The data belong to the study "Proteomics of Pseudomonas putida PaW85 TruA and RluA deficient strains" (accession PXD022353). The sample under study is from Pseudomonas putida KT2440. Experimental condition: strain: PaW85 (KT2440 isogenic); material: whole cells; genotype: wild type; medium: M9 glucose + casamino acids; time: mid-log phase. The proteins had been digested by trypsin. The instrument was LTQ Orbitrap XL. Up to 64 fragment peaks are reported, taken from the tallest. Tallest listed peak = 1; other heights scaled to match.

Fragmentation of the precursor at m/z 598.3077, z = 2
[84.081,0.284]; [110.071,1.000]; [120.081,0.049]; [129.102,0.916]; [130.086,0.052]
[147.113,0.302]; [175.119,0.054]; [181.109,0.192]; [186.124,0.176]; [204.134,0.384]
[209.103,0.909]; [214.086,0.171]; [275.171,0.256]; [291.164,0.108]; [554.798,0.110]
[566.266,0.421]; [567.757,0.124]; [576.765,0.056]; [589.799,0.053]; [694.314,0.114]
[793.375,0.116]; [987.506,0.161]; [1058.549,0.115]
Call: HAQDELVQAGK
Match confidence: high
Next best: none close
Mods: none | Precursor error: +1.3 ppm | From protein: C4-dicarboxylate transport sensor protein DctB (PP_1067, Q88NY6) | Protein positions: 396-406 | Organism: Pseudomonas putida | Residues the ladder does not order: Q3-L6
Peak identities: {"imm(K-NH3)": 84.081, "imm(H)": 110.071, "y1-H2O": 129.102, "y1-NH3": 130.086, "y1": 147.113, "a2": 181.109, "y2-H2O": 186.124, "y2": 204.134, "b2": 209.103, "y3": 275.171, "b6": 694.314, "b7": 793.375, "y9": 987.506, "y10": 1058.549}